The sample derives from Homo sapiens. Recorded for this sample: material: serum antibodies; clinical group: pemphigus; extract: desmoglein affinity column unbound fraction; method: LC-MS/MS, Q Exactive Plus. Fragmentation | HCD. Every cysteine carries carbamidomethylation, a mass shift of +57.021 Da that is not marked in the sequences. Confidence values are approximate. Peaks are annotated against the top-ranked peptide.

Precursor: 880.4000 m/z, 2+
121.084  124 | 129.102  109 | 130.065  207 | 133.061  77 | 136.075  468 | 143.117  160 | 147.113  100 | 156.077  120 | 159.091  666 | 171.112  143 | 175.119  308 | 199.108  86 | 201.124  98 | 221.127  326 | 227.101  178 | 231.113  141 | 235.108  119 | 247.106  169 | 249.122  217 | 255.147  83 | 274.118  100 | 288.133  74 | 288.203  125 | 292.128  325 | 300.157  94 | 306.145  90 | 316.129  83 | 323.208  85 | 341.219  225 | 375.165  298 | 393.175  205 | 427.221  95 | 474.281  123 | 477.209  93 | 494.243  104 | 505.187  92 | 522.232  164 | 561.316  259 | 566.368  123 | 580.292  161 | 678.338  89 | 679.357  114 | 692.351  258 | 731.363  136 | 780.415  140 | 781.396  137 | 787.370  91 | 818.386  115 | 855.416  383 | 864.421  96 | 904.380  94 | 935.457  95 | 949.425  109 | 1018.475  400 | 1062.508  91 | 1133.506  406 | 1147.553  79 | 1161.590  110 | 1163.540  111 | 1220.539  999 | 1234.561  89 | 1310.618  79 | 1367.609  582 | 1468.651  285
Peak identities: 136.08 (imm. Y) | 159.09 (imm. W) | 175.12 (y1+) | 221.13 (int FT-CO) | 231.11 (int FT-H2O) | 235.11 (int FS) | 249.12 (int FT) | 274.12 (b3-H2O+) | 288.13 (int GFT-H2O) | 288.20 (y2+) | 292.13 (b3+) | 306.15 (int GFT) | 375.17 (b4-H2O+) | 393.18 (b4+) | 474.28 (y3+) | 522.23 (b5-H2O+) | 561.32 (y4+) | 692.35 (y5+) | 855.42 (y6+) | 1018.48 (y7+) | 1133.51 (y8+) | 1220.54 (y9+) | 1367.61 (y10+) | 1468.65 (y11+)
Match: SGFTFSDYYMSWIR
Probability: 0.90
Modified residues: none
Elemental formula: C83H110N18O23S
Theoretical neutral mass: 1758.7712 Da
Organism: Homo sapiens
Observed mass: 1758.785 Da
Stretches of unproven order: S1-F3